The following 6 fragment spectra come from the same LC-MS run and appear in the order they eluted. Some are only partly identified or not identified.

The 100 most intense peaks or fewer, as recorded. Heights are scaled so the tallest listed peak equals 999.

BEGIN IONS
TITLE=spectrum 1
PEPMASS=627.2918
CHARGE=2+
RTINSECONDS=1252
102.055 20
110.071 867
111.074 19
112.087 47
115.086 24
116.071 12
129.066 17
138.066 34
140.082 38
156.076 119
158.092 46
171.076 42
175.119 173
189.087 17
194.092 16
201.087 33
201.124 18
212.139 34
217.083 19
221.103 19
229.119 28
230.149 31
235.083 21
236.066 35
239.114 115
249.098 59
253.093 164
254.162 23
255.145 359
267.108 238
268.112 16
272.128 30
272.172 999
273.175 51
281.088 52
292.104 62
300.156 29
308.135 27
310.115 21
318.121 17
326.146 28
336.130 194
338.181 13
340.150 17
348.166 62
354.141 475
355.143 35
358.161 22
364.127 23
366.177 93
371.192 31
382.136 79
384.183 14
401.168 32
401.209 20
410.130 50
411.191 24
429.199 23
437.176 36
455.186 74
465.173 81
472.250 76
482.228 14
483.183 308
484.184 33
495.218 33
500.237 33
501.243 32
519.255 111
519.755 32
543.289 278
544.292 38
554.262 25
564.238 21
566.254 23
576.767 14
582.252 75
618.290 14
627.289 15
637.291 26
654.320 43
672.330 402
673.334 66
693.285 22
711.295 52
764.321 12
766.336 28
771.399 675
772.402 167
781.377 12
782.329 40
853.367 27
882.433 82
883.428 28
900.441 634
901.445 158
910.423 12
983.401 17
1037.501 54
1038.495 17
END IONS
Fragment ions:
imm E 102.055
imm H 110.071
imm H iso1 111.074
imm R-NH3 112.087
y1-NH3 158.092
y1 175.119
a2 189.087
int. EA 201.087
int. EV-CO 201.124
b2 217.083
int. EV 229.119
int. HE-CO 239.114
int. HE-H2O 249.098
int. DH 253.093
y2-H2O 254.162
y2-NH3 255.145
int. HE 267.108
int. HE iso1 268.112
y2 272.172
y2 iso1 273.175
int. VEA 300.156
a3 326.146
b3-H2O 336.130
int. EVE-H2O 340.150
int. HEV-H2O 348.166
b3 354.141
b3 iso1 355.143
int. EVE 358.161
int. DHE-H2O 364.127
int. HEV 366.177
int. VEAA 371.192
int. DHE 382.136
y3-NH3 384.183
int. EAAE 401.168
int. EVEA 429.199
a4 455.186
b4-H2O 465.173
y4 472.250
b4 483.183
b4 iso1 484.184
int. HEVE 495.218
y9²⁺ 519.255
y9²⁺ iso1 519.755
y5 543.289
y5 iso1 544.292
b5-H2O 564.238
y10²⁺ 576.767
b5 582.252
parent-H2O²⁺ 618.290
parent²⁺ 627.289
y6-H2O 654.320
y6 672.330
y6 iso1 673.334
b6-H2O 693.285
b6 711.295
b7-H2O 764.321
y7 771.399
y7 iso1 772.402
b7 782.329
b8 853.367
y8-H2O 882.433
y8 900.441
y8 iso1 901.445
y9 1037.501
ID: TDHEVEAAEPR
Conf.: firm
Not ruled out: -
Modified residues: none
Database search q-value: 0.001

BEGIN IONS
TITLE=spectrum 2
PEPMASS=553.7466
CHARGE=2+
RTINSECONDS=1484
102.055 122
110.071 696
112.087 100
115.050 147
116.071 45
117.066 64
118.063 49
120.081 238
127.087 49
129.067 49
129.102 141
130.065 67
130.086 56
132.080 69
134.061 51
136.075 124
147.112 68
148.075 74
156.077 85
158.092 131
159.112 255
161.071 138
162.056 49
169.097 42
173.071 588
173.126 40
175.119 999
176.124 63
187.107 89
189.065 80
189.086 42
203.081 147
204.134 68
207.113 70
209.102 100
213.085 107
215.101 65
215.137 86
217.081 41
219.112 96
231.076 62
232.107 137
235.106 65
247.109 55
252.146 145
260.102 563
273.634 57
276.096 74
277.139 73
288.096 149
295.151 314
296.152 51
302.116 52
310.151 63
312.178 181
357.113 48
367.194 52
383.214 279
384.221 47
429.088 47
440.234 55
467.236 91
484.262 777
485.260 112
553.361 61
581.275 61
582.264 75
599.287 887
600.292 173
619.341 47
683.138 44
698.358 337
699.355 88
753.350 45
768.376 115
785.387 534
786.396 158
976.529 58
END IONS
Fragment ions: nothing assigned
ID: not identified

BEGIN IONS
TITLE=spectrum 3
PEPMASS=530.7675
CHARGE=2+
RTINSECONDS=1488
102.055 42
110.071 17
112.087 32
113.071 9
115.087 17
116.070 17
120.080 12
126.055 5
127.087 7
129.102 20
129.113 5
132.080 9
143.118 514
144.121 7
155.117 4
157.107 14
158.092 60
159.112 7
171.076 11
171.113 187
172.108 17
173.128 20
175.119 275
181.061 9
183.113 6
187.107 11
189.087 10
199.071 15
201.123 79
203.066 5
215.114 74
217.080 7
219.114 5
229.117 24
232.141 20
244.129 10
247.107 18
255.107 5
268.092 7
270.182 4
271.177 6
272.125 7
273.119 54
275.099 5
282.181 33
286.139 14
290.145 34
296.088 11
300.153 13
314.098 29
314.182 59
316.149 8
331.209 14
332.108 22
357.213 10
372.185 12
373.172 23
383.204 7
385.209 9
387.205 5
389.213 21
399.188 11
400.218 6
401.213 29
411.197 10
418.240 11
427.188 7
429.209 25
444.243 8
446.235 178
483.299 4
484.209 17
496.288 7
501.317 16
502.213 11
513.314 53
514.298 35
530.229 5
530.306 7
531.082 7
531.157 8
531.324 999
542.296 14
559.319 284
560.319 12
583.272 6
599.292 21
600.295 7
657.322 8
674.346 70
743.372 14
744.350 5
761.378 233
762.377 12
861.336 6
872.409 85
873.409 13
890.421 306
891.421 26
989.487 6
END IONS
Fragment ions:
imm E 102.055
imm R-NH3 112.087
imm R 129.113
a2 143.118
a2 iso1 144.121
y1-H2O 157.107
y1-NH3 158.092
b2 171.113
y1 175.119
int. ES-CO 189.087
int. ES-H2O 199.071
int. VE-CO 201.123
int. SD 203.066
int. ES 217.080
int. VE 229.117
int. LGV 270.182
int. GVD 272.125
y2-NH3 273.119
int. DLG 286.139
y2 290.145
b3 300.153
int. ESD-H2O 314.098
int. VES 316.149
int. ESD 332.108
y3-NH3 372.185
int. SDLG 373.172
int. DLGV 385.209
y3 389.213
y4-NH3 429.209
y4 446.235
b5 502.213
y5-NH3 542.296
y5 559.319
y5 iso1 560.319
y6-NH3 657.322
y6 674.346
y7-H2O 743.372
y7-NH3 744.350
y7 761.378
y7 iso1 762.377
y8-H2O 872.409
y8-H2O iso1 873.409
y8 890.421
y8 iso1 891.421
y9 989.487
ID: AVESDLGVDR
Conf.: firm
Not ruled out: -
Modified residues: none
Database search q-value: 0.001

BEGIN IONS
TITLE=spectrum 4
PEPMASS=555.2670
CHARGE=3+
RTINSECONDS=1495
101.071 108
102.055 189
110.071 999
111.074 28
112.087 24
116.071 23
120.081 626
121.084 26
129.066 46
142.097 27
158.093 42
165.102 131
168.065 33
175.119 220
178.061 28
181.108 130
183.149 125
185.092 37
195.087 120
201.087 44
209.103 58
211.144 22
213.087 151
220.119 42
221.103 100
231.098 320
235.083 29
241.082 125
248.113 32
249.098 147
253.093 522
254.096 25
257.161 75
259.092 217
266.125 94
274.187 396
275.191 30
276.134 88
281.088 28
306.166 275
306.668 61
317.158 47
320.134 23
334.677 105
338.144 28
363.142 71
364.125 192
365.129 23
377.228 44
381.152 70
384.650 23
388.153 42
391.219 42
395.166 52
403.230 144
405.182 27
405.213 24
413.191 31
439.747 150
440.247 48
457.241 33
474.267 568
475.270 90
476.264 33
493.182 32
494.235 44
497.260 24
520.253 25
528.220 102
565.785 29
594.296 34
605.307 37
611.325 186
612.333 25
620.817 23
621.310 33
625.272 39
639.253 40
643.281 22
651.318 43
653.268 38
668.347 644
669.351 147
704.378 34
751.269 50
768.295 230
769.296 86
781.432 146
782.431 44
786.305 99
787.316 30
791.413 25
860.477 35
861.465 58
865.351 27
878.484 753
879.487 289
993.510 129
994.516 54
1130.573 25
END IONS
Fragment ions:
imm Q 101.071
a1 102.055
imm H 110.071
imm H iso1 111.074
imm R-NH3 112.087
imm F 120.081
imm F iso1 121.084
y1-NH3 158.093
y1 175.119
int. HA-CO 181.108
int. PL-CO 183.149
int. DP-CO 185.092
int. GH 195.087
int. AE 201.087
int. HA 209.103
int. PL 211.144
int. DP 213.087
a2 231.098
b2-H2O 241.082
int. HD 253.093
int. HD iso1 254.096
y2-NH3 257.161
b2 259.092
int. QH 266.125
y2 274.187
y2 iso1 275.191
int. FQ 276.134
y5²⁺ 306.166
y5²⁺ iso1 306.668
int. HAE-H2O 320.134
y6²⁺ 334.677
int. HAE 338.144
int. QHD 381.152
b6-H2O²⁺ 384.650
b3-H2O 388.153
y7²⁺ 391.219
int. GHAE 395.166
y3 403.230
int. FQH 413.191
y8²⁺ 439.747
y8²⁺ iso1 440.247
y4-NH3 457.241
y4 474.267
y4 iso1 475.270
int. PLGHA 476.264
y9²⁺ 497.260
int. FQHD 528.220
y10²⁺ 565.785
y5-NH3 594.296
int. PLGHAE 605.307
y5 611.325
y5 iso1 612.333
y11-H2O²⁺ 620.817
y11-NH3²⁺ 621.310
y6-NH3 651.318
b5-H2O 653.268
y6 668.347
y6 iso1 669.351
b6-H2O 768.295
b6-H2O iso1 769.296
y7 781.432
y7 iso1 782.431
b6 786.305
y8-H2O 860.477
y8-NH3 861.465
b7-H2O 865.351
y8 878.484
y8 iso1 879.487
y9 993.510
y9 iso1 994.516
y10 1130.573
ID: EEFQHDPLGHAEVR
Conf.: firm
Not ruled out: -
Modified residues: none
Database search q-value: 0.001

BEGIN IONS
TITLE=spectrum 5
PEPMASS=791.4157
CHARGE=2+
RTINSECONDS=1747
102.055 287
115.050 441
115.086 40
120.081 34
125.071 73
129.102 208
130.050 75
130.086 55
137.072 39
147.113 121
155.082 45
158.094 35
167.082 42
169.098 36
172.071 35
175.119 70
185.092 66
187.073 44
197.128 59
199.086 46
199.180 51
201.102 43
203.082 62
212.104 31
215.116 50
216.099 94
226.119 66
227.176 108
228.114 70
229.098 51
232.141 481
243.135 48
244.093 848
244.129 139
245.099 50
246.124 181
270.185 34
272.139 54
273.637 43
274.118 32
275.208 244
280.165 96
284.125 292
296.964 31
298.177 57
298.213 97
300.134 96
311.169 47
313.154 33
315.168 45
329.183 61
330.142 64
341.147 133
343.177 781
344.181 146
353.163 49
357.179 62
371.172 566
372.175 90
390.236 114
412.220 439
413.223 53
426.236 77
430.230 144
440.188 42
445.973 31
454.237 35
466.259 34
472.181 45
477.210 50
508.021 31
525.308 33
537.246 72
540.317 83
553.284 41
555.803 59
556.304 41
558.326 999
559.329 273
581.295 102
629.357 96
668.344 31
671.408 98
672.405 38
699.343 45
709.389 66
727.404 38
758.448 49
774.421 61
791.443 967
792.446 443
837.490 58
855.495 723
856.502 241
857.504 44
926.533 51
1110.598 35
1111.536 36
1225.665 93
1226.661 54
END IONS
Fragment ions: nothing assigned
ID: not identified

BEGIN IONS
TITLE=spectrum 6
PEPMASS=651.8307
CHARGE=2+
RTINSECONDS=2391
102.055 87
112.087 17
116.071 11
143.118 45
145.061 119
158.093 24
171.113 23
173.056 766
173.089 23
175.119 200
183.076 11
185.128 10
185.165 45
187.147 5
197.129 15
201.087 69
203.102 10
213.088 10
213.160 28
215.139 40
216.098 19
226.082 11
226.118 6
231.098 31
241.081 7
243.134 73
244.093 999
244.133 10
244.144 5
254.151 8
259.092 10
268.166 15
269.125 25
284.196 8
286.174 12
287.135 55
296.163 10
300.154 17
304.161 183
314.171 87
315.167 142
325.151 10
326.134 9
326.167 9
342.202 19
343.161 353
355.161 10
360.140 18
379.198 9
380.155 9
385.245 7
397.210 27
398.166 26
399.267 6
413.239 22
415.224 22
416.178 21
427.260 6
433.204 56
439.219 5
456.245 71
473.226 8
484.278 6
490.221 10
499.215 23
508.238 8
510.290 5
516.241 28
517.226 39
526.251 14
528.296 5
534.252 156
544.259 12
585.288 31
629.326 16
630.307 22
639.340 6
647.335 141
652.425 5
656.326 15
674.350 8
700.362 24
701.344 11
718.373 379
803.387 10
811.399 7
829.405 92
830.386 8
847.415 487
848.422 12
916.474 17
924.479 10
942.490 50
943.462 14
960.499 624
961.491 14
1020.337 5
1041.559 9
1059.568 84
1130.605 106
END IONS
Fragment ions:
imm E 102.055
imm R-NH3 112.087
a2 145.061
y1-NH3 158.093
b2 173.056
y1 175.119
int. AI 185.128
int. LV-CO 185.165
int. TE-CO 203.102
int. TE-H2O 213.088
int. LV 213.160
a3 216.098
b3-H2O 226.082
int. TE 231.098
b3 244.093
int. DAI 300.154
int. IDL 342.202
int. AIDL 413.239
b6 585.288
y6-H2O 700.362
y6-NH3 701.344
y6 718.373
y9-H2O 1041.559
y9 1059.568
y10 1130.605
ID: GDAIDLVTEVDR
Conf.: tentative
Not ruled out: -

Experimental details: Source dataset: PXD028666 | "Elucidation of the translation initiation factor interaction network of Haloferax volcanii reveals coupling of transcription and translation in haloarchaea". The sample was sourced from Haloferax volcanii. The study maps the protein-protein interaction network of archaeal translation initiation factors and RNA polymerase subunits in Haloferax volcanii. N-terminally His6-tagged baits were overproduced in deletion or wild-type strains, affinity isolated under high salt, and co-isolated proteins identified by LC-MS/MS, with DHFR-overproducing and empty-vector strains as negative controls, in three biological replicates. The proteins underwent trypsin digestion. Spectra were recorded on LTQ Orbitrap Velos using HCD fragmentation.